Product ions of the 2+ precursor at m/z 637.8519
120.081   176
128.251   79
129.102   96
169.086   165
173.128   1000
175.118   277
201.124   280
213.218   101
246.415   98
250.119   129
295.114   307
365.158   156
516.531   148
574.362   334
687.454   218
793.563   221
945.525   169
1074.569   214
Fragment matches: 175.118: y1 | 574.362: y5 | 687.454: y6 | 945.525: y8 | 1074.569: y9 | 201.124: b2 | 173.128: a2
First choice: TVEEELASLKR
Certainty: confident, 99%
Modified residues: none | Elemental formula: C54H95N15O20 | Mass error: +1.1 ppm | Share of listed intensity explained: 60% | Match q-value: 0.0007 | Protein's organism: Synechococcus elongatus | Measured neutral mass: 1273.689 Da | Residues whose order the peaks leave open: T1-V2, A7-K10

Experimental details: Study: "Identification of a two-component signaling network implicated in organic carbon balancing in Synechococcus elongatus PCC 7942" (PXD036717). Organism: Synechococcus elongatus PCC 7942 = FACHB-805. Protease used: trypsin. Measurements were performed with Q Exactive as the instrument. Processing: isotope clusters collapsed and converted to charge 1; other peaks left as measured.